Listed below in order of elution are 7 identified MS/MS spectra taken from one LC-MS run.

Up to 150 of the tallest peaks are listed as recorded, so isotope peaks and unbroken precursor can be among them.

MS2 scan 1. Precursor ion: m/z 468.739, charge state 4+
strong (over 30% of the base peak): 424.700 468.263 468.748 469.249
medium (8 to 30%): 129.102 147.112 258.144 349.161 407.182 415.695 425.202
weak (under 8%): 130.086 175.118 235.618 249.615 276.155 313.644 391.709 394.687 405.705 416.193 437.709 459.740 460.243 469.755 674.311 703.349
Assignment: RM[Oxidation]GHAGAIISGGKGTADEK
Confidence in the match: 90%
Theoretical neutral mass: 1870.9319 Da; Backbone bonds with an ion: 6 of 18; Observed mass: 1870.927 Da
Fragment matches: 147.11 (y(1)), 276.16 (y(2)), 249.62 (b(4)^2+), 313.64 (b(6)^2+), 349.16 (b(7)^2+), 405.71 (b(8)^2+), 129.10 (y(1)-H2O), 130.09 (y(1)-NH3), 258.14 (y(2)-H2O), 394.69 (y(8)-NH3^2+)

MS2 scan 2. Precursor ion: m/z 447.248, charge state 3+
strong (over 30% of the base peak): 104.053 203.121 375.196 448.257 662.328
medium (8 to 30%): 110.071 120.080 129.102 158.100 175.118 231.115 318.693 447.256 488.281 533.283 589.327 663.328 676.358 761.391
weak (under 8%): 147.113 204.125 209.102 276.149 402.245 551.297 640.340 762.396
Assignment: HAKVDLSTLAER
Confidence in the match: 99%
Theoretical neutral mass: 1338.7256 Da; Backbone bonds with an ion: 7 of 11; Observed mass: 1338.722 Da
Fragment matches: 175.12 (y(1)), 375.20 (y(3)), 488.28 (y(4)), 589.33 (y(5)), 676.36 (y(6)), 209.10 (b(2)), 276.15 (b(5)^2+), 533.28 (b(5)-H2O), 110.07 (immonium H)

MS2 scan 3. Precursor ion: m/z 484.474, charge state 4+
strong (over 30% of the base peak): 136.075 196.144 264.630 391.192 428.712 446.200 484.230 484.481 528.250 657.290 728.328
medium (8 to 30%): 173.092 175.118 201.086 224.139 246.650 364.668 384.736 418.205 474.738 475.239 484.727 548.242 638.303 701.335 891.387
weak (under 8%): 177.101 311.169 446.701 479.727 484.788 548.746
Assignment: [Gln->pyro-Glu]-QLSKAEAEGFYAEHSER
Confidence in the match: 90%
Theoretical neutral mass: 1933.8806 Da; Backbone bonds with an ion: 7 of 16; Observed mass: 1933.867 Da
Fragment matches: 175.12 (y(1)), 391.19 (y(3)), 528.25 (y(4)), 264.63 (y(4)^2+), 657.29 (y(5)), 728.33 (y(6)), 364.67 (y(6)^2+), 891.39 (y(7)), 446.20 (y(7)^2+), 548.24 (y(9)^2+), 173.09 (int AE-CO), 201.09 (int AE), 136.08 (immonium Y), 446.70 (y(7)^2+ M+1), 548.75 (y(9)^2+ M+1)

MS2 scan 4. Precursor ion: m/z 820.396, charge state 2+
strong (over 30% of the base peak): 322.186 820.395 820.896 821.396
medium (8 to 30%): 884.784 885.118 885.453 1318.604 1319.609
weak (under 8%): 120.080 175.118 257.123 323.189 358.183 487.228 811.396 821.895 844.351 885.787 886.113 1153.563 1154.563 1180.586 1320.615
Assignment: GGSREPMELFVDFR
Confidence in the match: 90%
Theoretical neutral mass: 1638.7824 Da; Backbone bonds with an ion: 5 of 13; Observed mass: 1638.777 Da
Fragment matches: 175.12 (y(1)), 322.19 (y(2)), 1153.56 (y(9)), 358.18 (b(4)), 487.23 (b(5)), 844.35 (b(8)), 1318.60 (b(12)), 811.40 (prec-H2O^2+), 820.40 (prec^2+), 120.08 (immonium F), 323.19 (y(2) M+1), 820.90 (prec^2+ M+1), 821.40 (prec^2+ M+2), 821.90 (prec^2+ M+3), 1154.56 (y(9) M+1), 1319.61 (b(12) M+1), 1320.62 (b(12) M+2)

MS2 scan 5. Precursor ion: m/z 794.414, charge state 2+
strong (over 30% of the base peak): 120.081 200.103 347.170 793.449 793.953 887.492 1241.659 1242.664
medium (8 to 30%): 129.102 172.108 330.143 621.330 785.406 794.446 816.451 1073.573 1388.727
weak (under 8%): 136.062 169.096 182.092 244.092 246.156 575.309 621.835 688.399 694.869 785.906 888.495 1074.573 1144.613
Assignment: QAFPAWAQLSLEAR
Confidence in the match: 99%
Theoretical neutral mass: 1586.8205 Da; Backbone bonds with an ion: 9 of 13; Observed mass: 1586.813 Da
Fragment matches: 246.16 (y(2)), 575.31 (y(5)), 688.40 (y(6)), 816.45 (y(7)), 887.49 (y(8)), 1073.57 (y(9)), 1144.61 (y(10)), 1241.66 (y(11)), 621.33 (y(11)^2+), 1388.73 (y(12)), 694.87 (y(12)^2+), 200.10 (b(2)), 347.17 (b(3)), 182.09 (b(2)-H2O), 330.14 (b(3)-NH3), 172.11 (a(2)), 785.41 (prec-H2O^2+), 169.10 (int PA), 120.08 (immonium F), 621.84 (y(11)^2+ M+1), 785.91 (prec-H2O^2+ M+1), 888.50 (y(8) M+1), 1074.57 (y(9) M+1), 1242.66 (y(11) M+1)

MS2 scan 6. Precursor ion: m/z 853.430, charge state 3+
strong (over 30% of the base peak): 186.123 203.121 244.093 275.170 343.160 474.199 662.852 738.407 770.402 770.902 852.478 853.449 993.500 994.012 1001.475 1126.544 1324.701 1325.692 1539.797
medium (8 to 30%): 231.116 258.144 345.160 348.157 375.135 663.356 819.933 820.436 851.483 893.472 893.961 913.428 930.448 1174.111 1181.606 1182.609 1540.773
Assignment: VMNEVAEFVGGTPLLAHNAAFDQK
Confidence in the match: 90%
Theoretical neutral mass: 2557.2635 Da; Backbone bonds with an ion: 11 of 23; Observed mass: 2557.268 Da
Fragment matches: 275.17 (y(2)), 930.45 (y(8)), 1001.48 (y(9)), 1324.70 (y(12)), 662.85 (y(12)^2+), 1539.80 (y(15)), 770.40 (y(15)^2+), 819.93 (y(16)^2+), 893.47 (y(17)^2+), 993.50 (y(19)^2+), 231.12 (b(2)), 345.16 (b(3)), 474.20 (b(4)), 258.14 (y(2)-NH3), 913.43 (y(8)-NH3), 1540.77 (b(15)-NH3), 203.12 (a(2)), 244.09 (int NE), 343.16 (int NEV), 348.16 (int AEF), 375.14 (int MNE), 663.36 (y(12)^2+ M+1), 770.90 (y(15)^2+ M+1), 820.44 (y(16)^2+ M+1)

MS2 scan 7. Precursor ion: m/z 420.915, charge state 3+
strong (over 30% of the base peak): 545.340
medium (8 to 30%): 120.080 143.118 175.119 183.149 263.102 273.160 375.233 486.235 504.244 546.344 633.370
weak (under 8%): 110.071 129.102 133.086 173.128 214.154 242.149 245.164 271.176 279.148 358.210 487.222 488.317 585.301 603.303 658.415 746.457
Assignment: QIFDVIGLSLR
Confidence in the match: 99%
Theoretical neutral mass: 1259.7238 Da; Backbone bonds with an ion: 7 of 10; Observed mass: 1259.723 Da
Fragment matches: 175.12 (y(1)), 375.23 (y(3)), 488.32 (y(4)), 545.34 (y(5)), 658.42 (y(6)), 242.15 (b(2)), 504.24 (b(4)), 603.30 (b(5)), 271.18 (y(2)-NH3), 358.21 (y(3)-NH3), 486.24 (b(4)-H2O), 487.22 (b(4)-NH3), 585.30 (b(5)-H2O), 214.15 (a(2)), 263.10 (int FD), 120.08 (immonium F), 546.34 (y(5) M+1)

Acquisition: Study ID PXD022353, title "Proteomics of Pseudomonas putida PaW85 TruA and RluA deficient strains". Origin (species): Pseudomonas putida KT2440. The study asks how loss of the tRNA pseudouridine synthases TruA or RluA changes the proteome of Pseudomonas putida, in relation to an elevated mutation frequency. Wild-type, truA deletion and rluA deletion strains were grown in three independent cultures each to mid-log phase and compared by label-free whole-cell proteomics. Experimental condition: strain: PaW85 (KT2440 isogenic); material: whole cells; genotype: rluA deletion; medium: M9 glucose + casamino acids; time: mid-log phase. Enzyme used for proteolysis: trypsin. Run on LTQ Orbitrap XL.